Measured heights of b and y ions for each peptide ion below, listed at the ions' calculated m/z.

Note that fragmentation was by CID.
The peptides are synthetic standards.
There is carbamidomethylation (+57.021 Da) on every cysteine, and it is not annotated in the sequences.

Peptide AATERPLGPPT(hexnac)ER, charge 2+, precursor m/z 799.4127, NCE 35
-----
244.129 : 2 b3,
304.162 : 3 y2,
370.208 : 4 b7^2,
373.172 : 2 b4,
495.772 : 2 b10^2,
529.273 : 48 b5,
535.280 : 1 y8^2,
613.330 : 84 y9^2,
626.326 : 3 b6,
677.852 : 7 y10^2,
705.341 : 4 y4,
712.357 : 4 b12^2,
728.376 : 5 y11^2,
739.410 : 14 b7,
763.894 : 5 y12^2,
859.416 : 14 y6,
893.484 : 3 b9,
972.500 : 2 y7,
1069.552 : 100 y8,
1294.664 : 1 b11,
1423.706 : 30 b12
-----

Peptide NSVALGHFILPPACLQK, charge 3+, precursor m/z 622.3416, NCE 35
-----
202.082 : 2 b2,
301.151 : 5 b3,
407.218 : 100 y7^2,
413.714 : 2 b8^2,
463.760 : 21 y8^2,
470.256 : 21 b9^2,
485.272 : 1 b5,
520.302 : 1 y9^2,
526.798 : 91 b10^2,
542.293 : 1 b6,
575.324 : 17 b11^2,
593.836 : 13 y10^2,
659.369 : 1 b13^2,
662.366 : 4 y11^2,
690.876 : 6 y12^2,
716.376 : 15 y6,
747.419 : 4 y13^2,
782.937 : 31 y14^2,
795.927 : 3 b15^2,
813.429 : 92 y7,
826.421 : 6 b8,
832.471 : 16 y15^2,
859.956 : 5 b16^2,
926.513 : 7 y8,
939.505 : 21 b9,
1052.589 : 41 b10
-----

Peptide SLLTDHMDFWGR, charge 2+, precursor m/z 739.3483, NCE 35
-----
232.140 : 7 y2,
314.207 : 5 b3,
415.255 : 7 b4,
418.220 : 9 y3,
457.208 : 5 b8^2,
474.711 : 28 y7^2,
530.282 : 7 b5,
532.224 : 5 y8^2,
565.288 : 65 y4,
582.748 : 53 y9^2,
623.782 : 5 b10^2,
639.290 : 100 y10^2,
652.292 : 14 b11^2,
667.341 : 33 b6,
680.315 : 51 y5,
695.832 : 21 y11^2,
798.381 : 23 b7,
811.356 : 63 y6,
913.408 : 53 b8,
948.414 : 74 y7,
1060.477 : 12 b9,
1063.441 : 51 y8,
1164.489 : 58 y9,
1246.556 : 14 b10,
1277.573 : 14 y10,
1303.578 : 7 b11
-----

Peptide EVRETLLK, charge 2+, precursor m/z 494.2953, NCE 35
-----
147.113 : 12 y1,
229.118 : 2 b2,
260.197 : 12 y2,
364.701 : 2 b6^2,
373.281 : 5 y3,
380.240 : 3 y6^2,
385.219 : 6 b3,
421.243 : 11 b7^2,
429.774 : 90 y7^2,
474.329 : 10 y4,
514.262 : 7 b4,
603.371 : 3 y5,
615.310 : 6 b5,
728.394 : 30 b6,
759.472 : 2 y6,
841.478 : 100 b7,
858.541 : 8 y7
-----

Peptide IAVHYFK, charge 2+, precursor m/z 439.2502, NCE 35
-----
147.113 : 7 y1,
185.128 : 33 b2,
211.132 : 1 b4^2,
284.197 : 5 b3,
294.181 : 9 y2,
297.655 : 9 y4^2,
347.190 : 71 y5^2,
366.197 : 2 b6^2,
382.708 : 46 y6^2,
421.256 : 25 b4,
457.245 : 24 y3,
584.319 : 10 b5,
594.303 : 52 y4,
693.372 : 100 y5,
731.388 : 24 b6,
764.409 : 44 y6
-----

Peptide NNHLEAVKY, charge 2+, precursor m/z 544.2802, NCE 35
-----
182.081 : 11 y1,
240.122 : 4 b4^2,
310.176 : 23 y2,
389.696 : 12 b7^2,
409.245 : 8 y3,
430.237 : 3 y7^2,
453.743 : 100 b8^2,
479.236 : 4 b4,
480.282 : 5 y4,
487.259 : 4 y8^2,
778.384 : 85 b7,
906.479 : 8 b8
-----

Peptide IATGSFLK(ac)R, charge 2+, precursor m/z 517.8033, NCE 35
-----
175.119 : 13 y1,
185.128 : 22 b2,
286.176 : 11 b3,
303.192 : 2 y4^2,
343.198 : 7 b4,
345.224 : 19 y2,
346.708 : 3 y5^2,
375.219 : 4 y6^2,
425.743 : 100 y7^2,
430.230 : 8 b5,
458.309 : 33 y3,
461.261 : 30 y8^2,
577.298 : 8 b6,
605.377 : 25 y4,
690.382 : 7 b7,
692.409 : 23 y5,
749.430 : 25 y6,
850.478 : 83 y7,
860.488 : 11 b8,
921.515 : 9 y8
-----

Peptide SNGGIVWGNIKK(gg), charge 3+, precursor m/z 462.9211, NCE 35
-----
202.082 : 18 b2,
251.671 : 2 y3^2,
259.104 : 5 b3,
261.156 : 12 y1,
308.692 : 10 y4^2,
316.125 : 3 b4,
337.203 : 24 y5^2,
389.251 : 16 y2,
429.209 : 13 b5,
430.243 : 79 y6^2,
479.777 : 100 y7^2,
502.335 : 9 y3,
528.278 : 17 b6,
536.319 : 27 y8^2,
563.804 : 7 b11^2,
564.830 : 13 y9^2,
593.341 : 92 y10^2,
616.378 : 14 y4,
650.362 : 5 y11^2,
673.399 : 31 y5,
714.357 : 4 b7,
859.478 : 8 y6,
885.421 : 1 b9
-----

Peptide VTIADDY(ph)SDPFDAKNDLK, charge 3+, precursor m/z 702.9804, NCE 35
-----
201.123 : 2 b2,
260.197 : 7 y2,
314.207 : 2 b3,
344.703 : 2 y6^2,
375.224 : 1 y3,
385.245 : 5 b4,
402.217 : 1 y7^2,
489.267 : 2 y4,
500.271 : 2 b5,
524.277 : 34 y9^2,
581.791 : 11 y10^2,
615.298 : 4 b6,
617.362 : 10 y5,
625.307 : 3 y11^2,
688.399 : 11 y6,
746.821 : 9 y12^2,
803.426 : 1 y7,
804.335 : 14 y13^2,
858.328 : 2 b7,
861.848 : 31 y14^2,
897.367 : 100 y15^2,
924.372 : 17 b16^2,
945.360 : 6 b8,
950.494 : 1 y8,
953.909 : 86 y16^2,
980.914 : 2 b17^2,
1004.433 : 15 y17^2,
1047.547 : 4 y9,
1060.387 : 8 b9,
1162.574 : 1 y10
-----

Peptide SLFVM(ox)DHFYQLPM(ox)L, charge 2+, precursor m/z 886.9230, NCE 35
-----
279.137 : 1 y2,
376.190 : 52 y3,
489.274 : 10 y4,
617.333 : 3 y5,
699.332 : 1 b11^2,
747.858 : 4 b12^2,
780.396 : 1 y6,
786.865 : 1 y12^2,
821.376 : 15 b13^2,
846.381 : 1 b7,
993.450 : 2 b8,
1156.513 : 10 b9,
1284.572 : 18 b10,
1397.656 : 100 b11
-----

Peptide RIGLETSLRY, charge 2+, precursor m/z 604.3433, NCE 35
-----
182.081 : 4 y1,
440.298 : 7 b4,
513.806 : 100 b9^2,
569.341 : 37 b5,
639.346 : 37 y5,
670.388 : 7 b6,
757.420 : 15 b7,
870.504 : 22 b8,
938.494 : 15 y8,
1051.578 : 15 y9
-----